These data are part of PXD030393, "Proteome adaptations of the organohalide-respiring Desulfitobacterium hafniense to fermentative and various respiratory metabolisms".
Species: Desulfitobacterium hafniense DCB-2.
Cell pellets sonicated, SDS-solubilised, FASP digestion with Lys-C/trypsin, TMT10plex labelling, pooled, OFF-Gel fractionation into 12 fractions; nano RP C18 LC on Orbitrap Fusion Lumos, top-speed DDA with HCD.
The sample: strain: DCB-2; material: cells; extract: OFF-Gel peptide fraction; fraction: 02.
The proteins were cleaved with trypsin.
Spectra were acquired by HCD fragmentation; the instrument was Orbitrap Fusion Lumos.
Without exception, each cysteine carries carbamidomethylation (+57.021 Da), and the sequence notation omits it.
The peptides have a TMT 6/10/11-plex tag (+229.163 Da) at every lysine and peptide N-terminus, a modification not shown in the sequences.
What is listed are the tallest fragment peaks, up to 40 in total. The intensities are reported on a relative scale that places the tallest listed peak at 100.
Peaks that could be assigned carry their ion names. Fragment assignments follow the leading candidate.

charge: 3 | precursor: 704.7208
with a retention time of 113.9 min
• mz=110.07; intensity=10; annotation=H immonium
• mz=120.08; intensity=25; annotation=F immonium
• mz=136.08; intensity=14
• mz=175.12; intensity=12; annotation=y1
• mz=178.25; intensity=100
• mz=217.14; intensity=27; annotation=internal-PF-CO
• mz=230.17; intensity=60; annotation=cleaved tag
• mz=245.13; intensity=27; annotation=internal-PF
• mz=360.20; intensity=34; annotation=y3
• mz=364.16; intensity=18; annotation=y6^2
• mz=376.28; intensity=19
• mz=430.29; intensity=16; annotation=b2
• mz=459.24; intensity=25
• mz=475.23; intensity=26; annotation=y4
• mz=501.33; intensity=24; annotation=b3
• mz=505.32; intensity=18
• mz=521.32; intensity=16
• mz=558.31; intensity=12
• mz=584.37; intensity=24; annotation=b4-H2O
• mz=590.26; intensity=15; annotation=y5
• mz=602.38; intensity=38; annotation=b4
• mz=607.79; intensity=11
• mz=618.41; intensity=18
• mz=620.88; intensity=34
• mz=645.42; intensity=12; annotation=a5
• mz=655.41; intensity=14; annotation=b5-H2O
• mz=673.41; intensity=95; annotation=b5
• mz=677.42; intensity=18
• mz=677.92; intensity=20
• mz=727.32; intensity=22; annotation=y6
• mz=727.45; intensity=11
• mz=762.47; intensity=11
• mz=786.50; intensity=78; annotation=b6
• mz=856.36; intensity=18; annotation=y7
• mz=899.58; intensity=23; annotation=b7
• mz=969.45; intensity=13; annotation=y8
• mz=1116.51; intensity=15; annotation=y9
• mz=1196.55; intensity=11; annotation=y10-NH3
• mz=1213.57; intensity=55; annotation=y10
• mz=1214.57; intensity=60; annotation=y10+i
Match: SIATALIPFLEHDDANR
Certainty: secure
Elemental formula: C91[13C]4H151N24[15N]O29; Theoretical neutral mass: 2111.1214 Da; Explained intensity: 70%; Bond coverage: 14 of 16; From protein: DNA-directed RNA polymerase subunit beta (rpoB, B8G1V8); Neutral mass: 2111.141 Da; Peptide ends: one end was not made by the enzyme